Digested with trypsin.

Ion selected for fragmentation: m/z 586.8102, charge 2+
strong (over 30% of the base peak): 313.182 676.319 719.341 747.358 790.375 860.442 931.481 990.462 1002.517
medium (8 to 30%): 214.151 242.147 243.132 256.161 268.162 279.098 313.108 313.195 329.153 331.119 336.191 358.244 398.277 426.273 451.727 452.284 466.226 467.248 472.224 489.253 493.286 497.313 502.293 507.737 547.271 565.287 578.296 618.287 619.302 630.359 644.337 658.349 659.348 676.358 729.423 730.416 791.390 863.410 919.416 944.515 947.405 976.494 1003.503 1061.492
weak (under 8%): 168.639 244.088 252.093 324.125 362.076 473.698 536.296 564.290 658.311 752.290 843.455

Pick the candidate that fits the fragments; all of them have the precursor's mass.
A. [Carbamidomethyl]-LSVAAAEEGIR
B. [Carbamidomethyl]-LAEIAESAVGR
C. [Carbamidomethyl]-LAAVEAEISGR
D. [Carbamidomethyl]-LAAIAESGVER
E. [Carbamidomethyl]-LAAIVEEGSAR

D
Matched fragment ions of the b and y series: 1 for A, 3 for B, 5 for C, 9 for D and 7 for E.

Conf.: 85%
Peaks accounted for:
  214.151 a2
  242.147 b2
  313.182 b3
  426.273 b4
  497.313 b5
  547.271 y5
  578.296 prec-NH3^2+
  658.311 y6-H2O
  676.319 y6
  747.358 y7
  860.442 y8
  931.481 y9
  1002.517 y10